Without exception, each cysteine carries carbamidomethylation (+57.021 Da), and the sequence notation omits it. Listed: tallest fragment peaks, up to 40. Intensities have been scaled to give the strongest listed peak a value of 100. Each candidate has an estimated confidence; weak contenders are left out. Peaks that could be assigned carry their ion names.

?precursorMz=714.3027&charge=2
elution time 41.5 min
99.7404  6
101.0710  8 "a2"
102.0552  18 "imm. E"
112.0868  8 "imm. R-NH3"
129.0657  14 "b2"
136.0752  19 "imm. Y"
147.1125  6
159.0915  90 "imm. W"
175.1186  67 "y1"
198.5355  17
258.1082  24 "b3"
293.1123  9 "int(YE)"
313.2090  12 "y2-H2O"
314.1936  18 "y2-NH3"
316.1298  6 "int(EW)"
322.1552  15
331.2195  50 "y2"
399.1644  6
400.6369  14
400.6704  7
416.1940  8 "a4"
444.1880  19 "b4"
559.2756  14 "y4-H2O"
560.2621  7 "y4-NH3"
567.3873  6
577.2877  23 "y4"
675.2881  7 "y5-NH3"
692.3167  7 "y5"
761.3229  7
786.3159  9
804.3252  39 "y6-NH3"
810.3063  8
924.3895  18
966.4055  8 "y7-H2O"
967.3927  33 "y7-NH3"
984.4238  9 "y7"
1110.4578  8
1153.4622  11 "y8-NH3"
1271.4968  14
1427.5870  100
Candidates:
1. AGEWYEDMDRR (prob. 99%)
PTMs: none
Chemical formula: C60H86N18O21S
Precursor mass error: -1.9 ppm
Explained intensity: 68%
Bonds covered: 7 of 10
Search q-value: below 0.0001
Protein's organism: Schistosoma mansoni

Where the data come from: Sample organism: Schistosoma mansoni. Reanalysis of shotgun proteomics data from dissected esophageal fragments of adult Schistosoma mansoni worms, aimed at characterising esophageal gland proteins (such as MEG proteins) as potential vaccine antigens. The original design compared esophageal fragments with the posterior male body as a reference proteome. Experimental condition: material: esophageal fragment of adult worm; time: adult, 45 days after mouse infection. Protein cleavage by trypsin. Mass spectrometer: Q Exactive HF.